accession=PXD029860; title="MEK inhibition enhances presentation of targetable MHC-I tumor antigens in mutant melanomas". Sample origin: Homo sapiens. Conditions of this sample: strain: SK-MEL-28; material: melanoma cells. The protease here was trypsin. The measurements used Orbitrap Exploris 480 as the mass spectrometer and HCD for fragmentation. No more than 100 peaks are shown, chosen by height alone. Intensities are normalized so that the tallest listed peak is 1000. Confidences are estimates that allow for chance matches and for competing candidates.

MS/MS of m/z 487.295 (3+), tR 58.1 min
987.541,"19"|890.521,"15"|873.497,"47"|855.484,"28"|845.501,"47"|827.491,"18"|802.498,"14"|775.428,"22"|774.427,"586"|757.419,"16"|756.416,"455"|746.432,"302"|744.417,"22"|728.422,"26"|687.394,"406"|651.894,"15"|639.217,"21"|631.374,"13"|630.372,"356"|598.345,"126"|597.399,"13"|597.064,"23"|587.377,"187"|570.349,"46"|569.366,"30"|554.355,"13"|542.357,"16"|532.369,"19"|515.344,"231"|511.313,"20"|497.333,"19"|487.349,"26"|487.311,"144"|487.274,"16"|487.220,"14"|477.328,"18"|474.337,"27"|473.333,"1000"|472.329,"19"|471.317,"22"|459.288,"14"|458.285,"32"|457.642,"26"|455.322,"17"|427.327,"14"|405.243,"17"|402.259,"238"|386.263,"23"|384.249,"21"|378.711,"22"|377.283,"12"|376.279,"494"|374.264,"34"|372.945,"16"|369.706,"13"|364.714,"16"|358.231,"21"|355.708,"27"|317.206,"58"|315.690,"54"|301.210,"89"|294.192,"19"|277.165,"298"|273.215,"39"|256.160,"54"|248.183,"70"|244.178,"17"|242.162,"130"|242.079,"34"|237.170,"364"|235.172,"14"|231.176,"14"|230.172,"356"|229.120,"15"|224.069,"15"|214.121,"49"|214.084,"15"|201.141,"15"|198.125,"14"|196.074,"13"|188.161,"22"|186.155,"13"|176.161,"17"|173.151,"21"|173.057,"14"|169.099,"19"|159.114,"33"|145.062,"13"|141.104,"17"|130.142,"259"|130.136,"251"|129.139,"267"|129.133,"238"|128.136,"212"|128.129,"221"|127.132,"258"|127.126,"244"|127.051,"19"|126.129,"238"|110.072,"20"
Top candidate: [+229.1629]-ATIDGSVNPK[+229.1629]
Confidence: 99%
Modifications: a TMT 6/10/11-plex tag on the N-terminus and a TMT 6/10/11-plex tag on K10
Calculated mass: 1458.8448 Da
Protein: Transcription termination factor 2 (TTF2, Q9UNY4)
Species: Homo sapiens
Neutral mass: 1458.863 Da
Order not shown by the fragments: none
Fragment annotation: {"126.13": "reporter ion", "127.05": "int(GS-H2O)", "127.13": "reporter ion", "127.13": "reporter ion", "128.13": "reporter ion", "128.14": "reporter ion", "129.13": "reporter ion", "129.14": "reporter ion", "130.14": "reporter ion", "130.14": "reporter ion", "145.06": "int(GS)", "173.06": "int(DG)", "214.12": "int(VN)", "229.12": "int(ID)", "230.17": "intact tag", "231.18": "intact tag isotope", "237.17": "y2^2", "273.22": "a1", "294.19": "y3^2", "301.21": "b1", "374.26": "a2", "376.28": "y1", "377.28": "y1 isotope", "384.25": "b2-H2O", "402.26": "b2", "455.32": "y2-H2O", "473.33": "y2", "474.34": "y2 isotope", "497.33": "b3-H2O", "515.34": "b3", "569.37": "y3-H2O", "570.35": "y3-NH3", "587.38": "y3", "630.37": "b4", "631.37": "b4 isotope", "687.39": "b5", "746.43": "a6", "756.42": "b6-H2O", "757.42": "b6-H2O isotope", "774.43": "b6", "775.43": "b6 isotope", "845.50": "a7", "855.48": "b7-H2O", "873.50": "b7", "987.54": "b8"}